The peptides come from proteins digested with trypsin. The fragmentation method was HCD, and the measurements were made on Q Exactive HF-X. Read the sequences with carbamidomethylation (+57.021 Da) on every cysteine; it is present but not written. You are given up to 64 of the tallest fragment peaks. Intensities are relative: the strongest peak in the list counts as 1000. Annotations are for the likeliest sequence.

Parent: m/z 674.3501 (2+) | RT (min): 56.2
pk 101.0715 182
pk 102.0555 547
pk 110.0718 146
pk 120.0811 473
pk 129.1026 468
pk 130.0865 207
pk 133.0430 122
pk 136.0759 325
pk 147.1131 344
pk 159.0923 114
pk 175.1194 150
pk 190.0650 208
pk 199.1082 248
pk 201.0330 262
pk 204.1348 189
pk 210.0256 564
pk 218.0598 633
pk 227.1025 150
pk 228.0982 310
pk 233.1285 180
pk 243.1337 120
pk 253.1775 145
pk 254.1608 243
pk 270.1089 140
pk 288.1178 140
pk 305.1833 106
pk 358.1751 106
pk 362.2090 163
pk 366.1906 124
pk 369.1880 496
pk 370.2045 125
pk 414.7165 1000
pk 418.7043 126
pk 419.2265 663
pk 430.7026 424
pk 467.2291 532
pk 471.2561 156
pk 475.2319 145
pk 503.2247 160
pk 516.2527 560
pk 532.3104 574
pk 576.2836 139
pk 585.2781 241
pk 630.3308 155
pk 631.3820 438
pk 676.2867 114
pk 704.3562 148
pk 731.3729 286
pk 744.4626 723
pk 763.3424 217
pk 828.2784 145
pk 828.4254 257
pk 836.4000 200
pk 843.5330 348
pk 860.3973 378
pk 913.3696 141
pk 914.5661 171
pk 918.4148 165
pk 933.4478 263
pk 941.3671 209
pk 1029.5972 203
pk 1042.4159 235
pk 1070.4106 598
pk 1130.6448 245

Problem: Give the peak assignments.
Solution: y1 +K = 147.1131, y2 +G = 204.1348, y3 +T = 305.1833, y5 +GG = 419.2265, y6 +L = 532.3104, y7 +V = 631.3820, y8 +L = 744.4626, y9 +V = 843.5330, y10 +A = 914.5661, y11 +D = 1029.5972, y12 +T = 1130.6448, b2 +GC = 218.0598, y1-H2O = 129.1026, y1-NH3 = 130.0865, a2 = 190.0650, TDA-H2O internal = 270.1089, TDA internal = 288.1178, Imm-C(cam) = 133.0430

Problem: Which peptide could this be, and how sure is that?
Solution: {"GCTDAVLVLGGTGK": 0.99}

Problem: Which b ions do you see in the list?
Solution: b2.